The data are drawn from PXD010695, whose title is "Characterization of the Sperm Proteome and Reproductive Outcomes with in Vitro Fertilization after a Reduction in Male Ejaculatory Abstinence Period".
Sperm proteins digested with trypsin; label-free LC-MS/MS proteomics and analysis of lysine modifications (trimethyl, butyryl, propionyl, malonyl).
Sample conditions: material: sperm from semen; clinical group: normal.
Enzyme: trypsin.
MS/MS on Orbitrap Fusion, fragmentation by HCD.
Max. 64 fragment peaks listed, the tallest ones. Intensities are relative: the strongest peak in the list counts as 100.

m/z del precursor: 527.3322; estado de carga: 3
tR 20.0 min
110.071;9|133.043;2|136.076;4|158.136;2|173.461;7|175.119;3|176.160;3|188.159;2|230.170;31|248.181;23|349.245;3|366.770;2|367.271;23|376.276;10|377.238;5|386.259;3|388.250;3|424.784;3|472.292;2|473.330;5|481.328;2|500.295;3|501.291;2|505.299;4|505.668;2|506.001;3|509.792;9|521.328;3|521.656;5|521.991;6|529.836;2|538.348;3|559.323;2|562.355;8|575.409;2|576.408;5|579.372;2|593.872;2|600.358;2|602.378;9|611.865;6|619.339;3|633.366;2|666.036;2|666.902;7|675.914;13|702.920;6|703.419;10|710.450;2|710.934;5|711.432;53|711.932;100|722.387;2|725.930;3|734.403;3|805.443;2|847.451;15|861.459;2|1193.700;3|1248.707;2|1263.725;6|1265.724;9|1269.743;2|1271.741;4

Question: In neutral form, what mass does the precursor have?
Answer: With 1.00728 as the proton mass, (m/z − 1.00728) × 3 = 1578.975 Da.

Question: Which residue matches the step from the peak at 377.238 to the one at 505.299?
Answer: The observed gap, 128.061, agrees with the residue mass of glutamine (Q), 128.059.

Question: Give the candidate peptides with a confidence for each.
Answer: [+229.1629]-FQNLDK[+229.1629]K[+229.1629]
Confidence: 99%

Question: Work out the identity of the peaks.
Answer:
  376.276 y1
  367.271 y2++
  424.784 y3++
  481.328 y4++
  538.348 y5++
  602.378 y6++
  377.238 b1
  505.299 b2
  619.339 b3
  847.451 b5
  529.836 y5-NH3++
  349.245 a1
  521.328 p-H2O+++
  521.656 p-NH3+++
  230.170 intact tag
  521.991 p-NH3+++ isotope

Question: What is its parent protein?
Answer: Actin-related protein 2/3 complex subunit 1B (ARPC1B, O15143), residues 302 to 308.

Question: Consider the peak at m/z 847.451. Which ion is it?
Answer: Peak at m/z 847.451, assigned b5: the first 5 residues (FQNLD), charge 1+.

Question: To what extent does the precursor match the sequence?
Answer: Theory gives m/z 527.3307; the error is then +2.9 ppm.

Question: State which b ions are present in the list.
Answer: b1, b2, b3 and b5.